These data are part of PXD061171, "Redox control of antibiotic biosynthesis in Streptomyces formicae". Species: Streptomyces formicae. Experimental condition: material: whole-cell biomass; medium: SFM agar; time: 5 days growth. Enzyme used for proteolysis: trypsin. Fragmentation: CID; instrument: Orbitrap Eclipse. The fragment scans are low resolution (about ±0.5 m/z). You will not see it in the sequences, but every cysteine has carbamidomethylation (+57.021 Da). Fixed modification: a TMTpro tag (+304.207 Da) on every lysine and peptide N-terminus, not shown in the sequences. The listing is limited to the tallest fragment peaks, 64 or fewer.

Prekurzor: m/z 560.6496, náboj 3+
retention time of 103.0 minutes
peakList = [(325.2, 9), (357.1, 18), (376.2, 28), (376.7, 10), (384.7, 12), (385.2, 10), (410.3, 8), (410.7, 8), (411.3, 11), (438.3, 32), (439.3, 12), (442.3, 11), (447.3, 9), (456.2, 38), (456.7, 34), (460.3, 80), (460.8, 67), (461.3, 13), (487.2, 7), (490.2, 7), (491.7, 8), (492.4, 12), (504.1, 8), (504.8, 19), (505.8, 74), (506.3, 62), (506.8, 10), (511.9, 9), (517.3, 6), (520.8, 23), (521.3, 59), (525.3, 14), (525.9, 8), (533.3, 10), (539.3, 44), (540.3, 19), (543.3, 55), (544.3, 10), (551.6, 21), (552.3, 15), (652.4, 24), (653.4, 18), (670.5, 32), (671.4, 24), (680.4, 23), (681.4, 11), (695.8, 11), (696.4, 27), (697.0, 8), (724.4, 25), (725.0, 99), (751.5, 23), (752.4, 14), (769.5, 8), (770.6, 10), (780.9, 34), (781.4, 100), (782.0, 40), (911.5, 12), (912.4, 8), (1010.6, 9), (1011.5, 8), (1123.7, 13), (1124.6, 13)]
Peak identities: {"y(5)": 460.3, "y(7) +LP": 670.5, "y(8) +V": 769.5, "b(3) +FVE": 680.4, "b(4) +A": 751.5, "b(5) +C": 911.5, "b(6) +V": 1010.6, "b(6)++": 505.8, "b(7) +L": 1123.7, "b(10)++ +PGL": 695.8, "b(11)++ +G": 724.4, "b(12)++ +L": 781.4, "y(5)-H2O": 442.3, "y(10)-H2O++": 491.7, "a(3) or y(7)-H2O": 652.4, "b(3) 13C": 681.4, "b(4) 13C": 752.4, "b(5) 13C": 912.4}
Interpretation: FVEACVLPGLGLT (99%)
Mods: only the fixed ones
Formula: C71[13C]7H127N15[15N]2O21S
Theoretical neutral mass: 1678.9289 Da
Mass error: -1.1 ppm
Share of listed intensity explained: 32%
Bonds covered: 9 of 12
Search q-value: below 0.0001
Protein match: Transcriptional regulator, TetR family (KY5_7022, A0A291QJP5)
Organism: Streptomyces formicae
Neutral mass: 1678.927 Da